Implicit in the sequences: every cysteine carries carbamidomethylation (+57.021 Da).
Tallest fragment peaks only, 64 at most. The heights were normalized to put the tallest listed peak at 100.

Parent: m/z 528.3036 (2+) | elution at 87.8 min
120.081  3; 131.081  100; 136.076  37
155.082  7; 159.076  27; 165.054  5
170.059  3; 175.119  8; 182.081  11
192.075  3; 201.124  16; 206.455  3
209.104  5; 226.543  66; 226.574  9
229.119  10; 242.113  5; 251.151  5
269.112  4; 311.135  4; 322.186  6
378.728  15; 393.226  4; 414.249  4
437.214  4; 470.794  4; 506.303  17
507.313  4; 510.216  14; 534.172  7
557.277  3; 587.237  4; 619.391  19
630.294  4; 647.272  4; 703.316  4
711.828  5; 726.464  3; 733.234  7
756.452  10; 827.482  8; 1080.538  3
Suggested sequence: DLAHLLAFR (likely, 70%); alternatively DLAHLIAFR (long shot, 30%)
The I/L forms fit the peaks equally well.
Observed mass: 1054.593 Da
Assigned peaks for the first candidate:
175.119 → y1
322.186 → y2
393.226 → y3
506.303 → y4
619.391 → y5
756.452 → y6
378.728 → y6^2+
827.482 → y7
414.249 → y7^2+
470.794 → y8^2+
229.119 → b2
437.214 → b4
201.124 → a2
120.081 → F immonium

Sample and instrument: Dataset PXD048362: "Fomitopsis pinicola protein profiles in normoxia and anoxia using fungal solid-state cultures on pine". The sample material stems from Fomitopsis pinicola. Proteins were subjected to digestion with trypsin. MS instrument: Orbitrap Exploris 480.